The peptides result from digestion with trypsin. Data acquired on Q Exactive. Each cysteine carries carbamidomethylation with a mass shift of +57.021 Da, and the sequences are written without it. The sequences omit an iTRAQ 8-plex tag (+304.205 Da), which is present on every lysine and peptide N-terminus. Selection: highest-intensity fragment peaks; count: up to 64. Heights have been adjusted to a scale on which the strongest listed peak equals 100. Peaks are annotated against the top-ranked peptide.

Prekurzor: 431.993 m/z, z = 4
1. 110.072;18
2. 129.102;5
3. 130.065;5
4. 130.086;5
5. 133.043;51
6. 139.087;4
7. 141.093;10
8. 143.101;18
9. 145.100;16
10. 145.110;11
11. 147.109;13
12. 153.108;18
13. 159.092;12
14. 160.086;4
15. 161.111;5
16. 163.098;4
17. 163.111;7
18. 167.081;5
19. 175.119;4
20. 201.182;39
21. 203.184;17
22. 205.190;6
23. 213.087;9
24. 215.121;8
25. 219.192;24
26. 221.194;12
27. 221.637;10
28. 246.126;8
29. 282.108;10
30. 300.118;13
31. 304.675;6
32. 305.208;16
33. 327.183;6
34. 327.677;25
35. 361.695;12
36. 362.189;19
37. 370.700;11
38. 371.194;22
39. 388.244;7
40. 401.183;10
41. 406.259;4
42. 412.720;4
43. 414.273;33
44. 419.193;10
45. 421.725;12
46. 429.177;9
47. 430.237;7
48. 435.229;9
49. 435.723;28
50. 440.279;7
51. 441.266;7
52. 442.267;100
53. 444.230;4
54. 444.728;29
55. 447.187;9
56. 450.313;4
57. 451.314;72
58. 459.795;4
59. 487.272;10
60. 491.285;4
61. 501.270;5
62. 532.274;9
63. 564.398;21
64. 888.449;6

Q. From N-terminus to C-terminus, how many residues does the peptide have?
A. 9 residues.

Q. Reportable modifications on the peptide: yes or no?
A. Yes, the peptide bears deamidation on N3.

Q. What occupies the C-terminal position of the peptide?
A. K = lysine.

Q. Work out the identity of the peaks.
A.
immonium H 110.072
immonium C(cam) 133.043
PN[+0.9840] internal 213.087
b1 2+ 221.637
PN[+0.9840]S-H2O internal 282.108
PN[+0.9840]S internal 300.118
whole tag 305.208
b3 2+ 327.677
b4-H2O 2+ 362.189
b4 2+ 371.194
a1 414.273
b5-H2O 2+ 435.723
b1 442.267
b5 2+ 444.728
PN[+0.9840]SF internal 447.187
y1 451.314
b6 2+ 501.270
y2 564.398
b5 888.449

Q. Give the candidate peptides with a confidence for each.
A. HPN[+0.9840]SFICLK
Confidence in the match: 0.95